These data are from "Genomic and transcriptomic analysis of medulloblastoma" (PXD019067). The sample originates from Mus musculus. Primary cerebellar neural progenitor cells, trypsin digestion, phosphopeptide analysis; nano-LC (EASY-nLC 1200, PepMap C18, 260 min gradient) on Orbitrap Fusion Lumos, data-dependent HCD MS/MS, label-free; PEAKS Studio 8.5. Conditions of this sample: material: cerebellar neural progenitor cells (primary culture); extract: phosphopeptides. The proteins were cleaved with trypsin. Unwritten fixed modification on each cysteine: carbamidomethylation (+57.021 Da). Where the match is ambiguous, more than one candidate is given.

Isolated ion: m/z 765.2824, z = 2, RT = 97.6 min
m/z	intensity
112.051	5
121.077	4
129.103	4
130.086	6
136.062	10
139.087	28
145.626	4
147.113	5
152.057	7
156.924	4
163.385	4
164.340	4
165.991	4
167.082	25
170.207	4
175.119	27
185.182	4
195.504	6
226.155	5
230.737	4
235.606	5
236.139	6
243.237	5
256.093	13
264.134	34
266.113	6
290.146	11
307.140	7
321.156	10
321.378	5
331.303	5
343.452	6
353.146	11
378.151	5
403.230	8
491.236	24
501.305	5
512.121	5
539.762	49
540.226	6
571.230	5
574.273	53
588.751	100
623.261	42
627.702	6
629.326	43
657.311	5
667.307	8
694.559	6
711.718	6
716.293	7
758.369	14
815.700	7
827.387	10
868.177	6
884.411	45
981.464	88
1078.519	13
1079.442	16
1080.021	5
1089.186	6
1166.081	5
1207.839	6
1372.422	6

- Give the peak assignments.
  175.119: y1+
256.093: b3-H3PO4+
290.146: y2+
353.146: b4-H3PO4+
403.230: y3+
491.236: y9-H3PO4++
539.762: y10-H3PO4++
540.226: y9++
588.751: y10++
623.261: y11-H3PO4++
629.326: y5+
716.293: precursor-H3PO4++
758.369: y6+
827.387: y7-H3PO4+
884.411: y8-H3PO4+
981.464: y9-H3PO4+
1078.519: y10-H3PO4+
1079.442: y9+

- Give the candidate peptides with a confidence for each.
  DAS[Phospho]PPGS[Phospho]EPEIDR
Conf.: confident, 99%
Not ruled out: none close